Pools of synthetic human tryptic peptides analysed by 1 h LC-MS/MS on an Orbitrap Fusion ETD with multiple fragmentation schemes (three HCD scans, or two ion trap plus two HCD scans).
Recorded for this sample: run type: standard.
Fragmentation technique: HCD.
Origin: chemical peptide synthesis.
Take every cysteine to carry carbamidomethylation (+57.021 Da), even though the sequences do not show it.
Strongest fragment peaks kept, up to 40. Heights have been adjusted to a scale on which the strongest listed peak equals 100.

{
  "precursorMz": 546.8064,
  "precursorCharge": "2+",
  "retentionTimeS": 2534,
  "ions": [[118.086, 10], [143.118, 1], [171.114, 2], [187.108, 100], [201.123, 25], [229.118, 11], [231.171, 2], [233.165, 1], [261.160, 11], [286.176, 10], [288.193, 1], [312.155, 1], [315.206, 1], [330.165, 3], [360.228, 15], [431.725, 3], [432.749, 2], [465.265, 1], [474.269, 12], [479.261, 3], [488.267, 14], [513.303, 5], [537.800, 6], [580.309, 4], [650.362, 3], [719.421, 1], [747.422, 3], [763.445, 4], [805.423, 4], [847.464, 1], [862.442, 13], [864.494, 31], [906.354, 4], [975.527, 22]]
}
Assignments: 118.086 -> y1 | 231.171 -> y2 | 288.193 -> y3 | 513.303 -> y5 | 650.362 -> y6 | 763.445 -> y7 | 864.494 -> y8 | 432.749 -> y8++ | 229.118 -> b2 | 330.165 -> b3 | 580.309 -> b5 | 805.423 -> b7 | 862.442 -> b8 | 431.725 -> b8++ | 975.527 -> b9 | 488.267 -> b9++ | 847.464 -> y8-NH3 | 312.155 -> b3-H2O | 479.261 -> b9-H2O++ | 201.123 -> a2 | 537.800 -> precursor-H2O++ | 143.118 -> internal GL-CO | 171.114 -> internal GL
Possible sequences: {"DITLHPQGLV": "99%"}
Formula: C49H81N13O15 | Theoretical neutral mass: 1091.5975 Da | Matched intensity: 52% | Precursor neutral mass: 1091.598 Da | Stretches of unproven order: D1-I2, P6-Q7